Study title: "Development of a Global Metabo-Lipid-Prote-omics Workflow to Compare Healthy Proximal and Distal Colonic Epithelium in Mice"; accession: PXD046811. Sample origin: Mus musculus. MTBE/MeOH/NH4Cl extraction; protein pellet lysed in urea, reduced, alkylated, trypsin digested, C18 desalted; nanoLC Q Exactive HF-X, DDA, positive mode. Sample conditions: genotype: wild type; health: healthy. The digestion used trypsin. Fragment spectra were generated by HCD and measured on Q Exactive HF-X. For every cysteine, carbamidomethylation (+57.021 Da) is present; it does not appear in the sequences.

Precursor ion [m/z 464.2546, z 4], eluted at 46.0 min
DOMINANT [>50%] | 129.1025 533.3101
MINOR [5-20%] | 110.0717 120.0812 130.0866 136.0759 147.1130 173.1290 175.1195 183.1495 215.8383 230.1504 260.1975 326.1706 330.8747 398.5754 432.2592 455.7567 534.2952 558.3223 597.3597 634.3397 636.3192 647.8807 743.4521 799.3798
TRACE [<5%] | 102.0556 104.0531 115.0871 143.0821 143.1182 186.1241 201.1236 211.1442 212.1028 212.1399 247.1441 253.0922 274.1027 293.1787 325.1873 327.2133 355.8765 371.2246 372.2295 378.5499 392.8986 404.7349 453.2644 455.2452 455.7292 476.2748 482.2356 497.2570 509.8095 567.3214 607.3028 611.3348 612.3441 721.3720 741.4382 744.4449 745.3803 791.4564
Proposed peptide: TKHDVKVPLDSTGSELK - 0.99
Chemical formula: C80H136N22O28
Theoretical neutral mass: 1852.9894 Da
Bonds covered: 10 of 16
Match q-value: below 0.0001
From protein: Ubiquitin domain-containing protein UBFD1 (Ubfd1, Q78JW9)
Order taken from the database: T1-K2, H3-D4, V5-V7, T12-G13, S14-E15
Assigned peaks: [(129.1025, "y1-H2O"), (147.1130, "y1"), (110.0717, "immonium H"), (230.1504, "b2"), (260.1975, "y2"), (130.0866, "y1-NH3"), (634.3397, "y6"), (558.3223, "b10-H2O++"), (567.3214, "b10++"), (482.2356, "b4"), (721.3720, "y7"), (476.2748, "y4"), (371.2246, "y3-H2O"), (509.8095, "b9++"), (453.2644, "b8++"), (404.7349, "b7++"), (378.5499, "b10+++"), (212.1399, "b2-H2O"), (102.0556, "immonium E")]